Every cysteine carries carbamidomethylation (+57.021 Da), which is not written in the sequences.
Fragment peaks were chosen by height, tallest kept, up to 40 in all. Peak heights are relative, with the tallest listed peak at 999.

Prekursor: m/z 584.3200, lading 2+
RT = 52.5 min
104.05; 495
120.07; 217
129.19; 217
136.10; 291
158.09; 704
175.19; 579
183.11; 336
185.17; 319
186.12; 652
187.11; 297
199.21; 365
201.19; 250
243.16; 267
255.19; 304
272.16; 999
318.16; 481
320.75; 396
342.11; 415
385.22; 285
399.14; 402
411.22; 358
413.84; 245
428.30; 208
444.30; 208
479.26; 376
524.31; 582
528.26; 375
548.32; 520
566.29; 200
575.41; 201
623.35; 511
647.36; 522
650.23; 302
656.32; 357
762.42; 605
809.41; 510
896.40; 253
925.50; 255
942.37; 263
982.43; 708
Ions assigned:
y2	272.16
y1	175.19
imm M	104.05
b3	342.11
b4	399.14
y5++	320.75
y8++	479.26
b5	528.26
a2	183.11
y6++	385.22
b8	896.40
y7++	413.84
y3	428.30
prec-H2O++	575.41
Candidate peptides:
  (pyro)-QVMGEVIRPR [99%]
Modifications: cyclisation to pyroglutamate on the N-terminus; Formula: C50H86N16O14S; Theoretical neutral mass: 1166.6230 Da; Explained intensity: 35%; Species: Salmonella phage; Observed mass: 1166.625 Da; Order taken from the database: Q1-V2, V6-I7

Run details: Material from Salmonella phage SPN3US was analysed. The study asks whether mass spectrometry can characterise the proteome of the giant Salmonella phage SPN3US during liquid infection of Salmonella Typhimurium. Cultures were infected with phage or mock-infected with buffer and sampled at several time points after infection. Whole-cell proteins were separated by SDS-PAGE and each lane was cut into slices for LC-MS/MS. The sample: material: cells; medium: M9CA medium with glucose. Proteins were digested with trypsin. The data come from Orbitrap Fusion Lumos. Fragment m/z values are accurate only to about 0.5.